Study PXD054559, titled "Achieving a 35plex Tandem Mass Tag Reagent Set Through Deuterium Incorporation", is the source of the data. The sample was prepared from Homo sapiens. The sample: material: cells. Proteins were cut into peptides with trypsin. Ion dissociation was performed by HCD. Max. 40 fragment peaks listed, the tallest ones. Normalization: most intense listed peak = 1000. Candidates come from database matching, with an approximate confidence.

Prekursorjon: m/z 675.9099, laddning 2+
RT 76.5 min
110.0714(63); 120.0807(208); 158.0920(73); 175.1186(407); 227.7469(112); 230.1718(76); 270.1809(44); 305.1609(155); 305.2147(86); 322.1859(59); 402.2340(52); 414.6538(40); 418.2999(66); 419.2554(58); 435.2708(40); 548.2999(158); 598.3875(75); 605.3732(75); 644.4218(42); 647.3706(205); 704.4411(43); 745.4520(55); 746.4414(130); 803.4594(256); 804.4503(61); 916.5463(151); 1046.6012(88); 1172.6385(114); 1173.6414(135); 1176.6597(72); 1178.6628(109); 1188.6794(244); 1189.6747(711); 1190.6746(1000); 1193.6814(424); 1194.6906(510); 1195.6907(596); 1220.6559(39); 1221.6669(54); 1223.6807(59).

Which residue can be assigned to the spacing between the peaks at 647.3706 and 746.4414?
The observed gap, 99.0708, agrees with the residue mass of valine (V), 99.0684.

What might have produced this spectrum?
(+304.21)-NEVVGLIFR
Chance of being right: 0.99
Not ruled out: none

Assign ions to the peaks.
  175.1186 y1
  322.1859 y2
  435.2708 y3
  605.3732 y5
  704.4411 y6
  419.2554 b1
  548.2999 b2
  647.3706 b3
  746.4414 b4
  803.4594 b5
  916.5463 b6
  158.0920 y1-NH3
  305.1609 y2-NH3
  270.1809 int(VGL)
  120.0807 immonium F
  305.2147 intact tag

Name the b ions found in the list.
b1, b2, b3, b4, b5 and b6.